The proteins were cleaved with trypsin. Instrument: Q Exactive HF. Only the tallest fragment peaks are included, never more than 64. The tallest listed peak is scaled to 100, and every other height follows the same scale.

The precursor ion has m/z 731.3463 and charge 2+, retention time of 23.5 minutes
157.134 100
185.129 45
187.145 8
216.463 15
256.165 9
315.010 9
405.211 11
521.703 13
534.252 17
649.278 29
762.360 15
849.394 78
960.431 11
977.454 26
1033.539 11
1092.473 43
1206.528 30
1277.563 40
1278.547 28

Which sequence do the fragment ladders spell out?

Since the precursor at m/z 731.3463 has charge 2+, its neutral mass is 1460.678 Da.

y ions: C-terminus first, starting mass water plus a proton (19.018):
y ion 405.211: +386.193 = a gap, not read here
y ion 534.252: +129.041 = E
y ion 649.278: +115.026 = D
y ion 762.360: +113.082 = L/I
y ion 849.394: +87.034 = S
y ion 977.454: +128.060 = Q
y ion 1092.473: +115.019 = D
y ion 1206.528: +114.055 = N
y ion 1277.563: +71.035 = A
From the final y ion to the whole peptide (MH+): 184.12 = a mass that would fit A + L/I

b series, read from the N-terminus, beginning at a proton (1.007):
b2 185.129: +184.122 = a mass that would fit A + L/I
b3 256.165: +71.036 = A

Putting the steps together: [gap 184.122]ANDQSLDE[gap 386.193]. This is not a full sequence. L is written for L/I.

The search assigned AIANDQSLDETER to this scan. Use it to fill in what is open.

- AI: calculated 184.121, observed 184.122
- TER: calculated 386.191, observed 386.193
The peptide's calculated mass is 1460.674 Da.

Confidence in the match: confident
Interpreted peaks: a2 = 157.134, b2 = 185.129, b3 = 256.165, y3 = 405.211, y4 = 534.252, y5 = 649.278, y6 = 762.360, y7 = 849.394, y8-NH3 = 960.431, y8 = 977.454, y9 = 1092.473, y10 = 1206.528, y11 = 1277.563